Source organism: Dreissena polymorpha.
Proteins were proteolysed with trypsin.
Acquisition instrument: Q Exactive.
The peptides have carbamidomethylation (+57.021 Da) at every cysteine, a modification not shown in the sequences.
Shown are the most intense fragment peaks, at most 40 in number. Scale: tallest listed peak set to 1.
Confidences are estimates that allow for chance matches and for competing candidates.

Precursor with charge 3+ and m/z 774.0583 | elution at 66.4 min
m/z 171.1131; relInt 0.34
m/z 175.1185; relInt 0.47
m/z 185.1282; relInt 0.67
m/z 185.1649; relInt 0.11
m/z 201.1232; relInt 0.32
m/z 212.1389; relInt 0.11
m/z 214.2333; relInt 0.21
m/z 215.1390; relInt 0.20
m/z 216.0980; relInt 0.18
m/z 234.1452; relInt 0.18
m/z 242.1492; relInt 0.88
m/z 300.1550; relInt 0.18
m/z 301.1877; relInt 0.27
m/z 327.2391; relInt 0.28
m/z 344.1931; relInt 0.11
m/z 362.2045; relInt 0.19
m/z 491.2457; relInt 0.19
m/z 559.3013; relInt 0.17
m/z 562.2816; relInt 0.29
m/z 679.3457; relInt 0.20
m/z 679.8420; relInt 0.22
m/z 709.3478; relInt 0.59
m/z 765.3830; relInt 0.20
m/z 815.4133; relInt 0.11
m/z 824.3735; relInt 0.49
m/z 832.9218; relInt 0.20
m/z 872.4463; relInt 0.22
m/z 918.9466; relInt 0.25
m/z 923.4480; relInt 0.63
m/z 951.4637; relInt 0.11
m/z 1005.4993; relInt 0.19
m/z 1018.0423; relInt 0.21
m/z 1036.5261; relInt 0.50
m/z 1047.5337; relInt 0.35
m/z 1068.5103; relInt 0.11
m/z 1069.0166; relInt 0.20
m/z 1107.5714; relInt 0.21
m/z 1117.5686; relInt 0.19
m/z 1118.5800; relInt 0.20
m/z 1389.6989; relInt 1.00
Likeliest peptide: AIGLEGDM[Oxidation]KPGQAIVDFAEQSK
Match confidence: almost certain, 99%
Elemental formula: C100H162N26O35S
Calculated mass: 2319.1417 Da
Mass error: +4.9 ppm
Backbone bonds with an ion: 14 of 21
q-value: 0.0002
Protein: UspA domain-containing protein (DPMN_122414, A0A9D4GNI9)
Location: 89-110
Neutral mass: 2319.153 Da
Peaks accounted for: internal-IG at 171.11; b(2) at 185.13; internal-QS at 216.10; y(2) at 234.15; b(3) at 242.15; internal-GLE at 300.16; y(3)-18 at 344.19; y(3) at 362.20; y(4) at 491.25; y(5) at 562.28; y(6) at 709.35; y(7) at 824.37; y(15)^2+ at 832.92; y(17)^2+ at 918.95; y(8) at 923.45; y(9) at 1036.53; y(20)^2+ at 1068.51; y(20)^2+ iso1 at 1069.02; y(10) at 1107.57; y(13) at 1389.70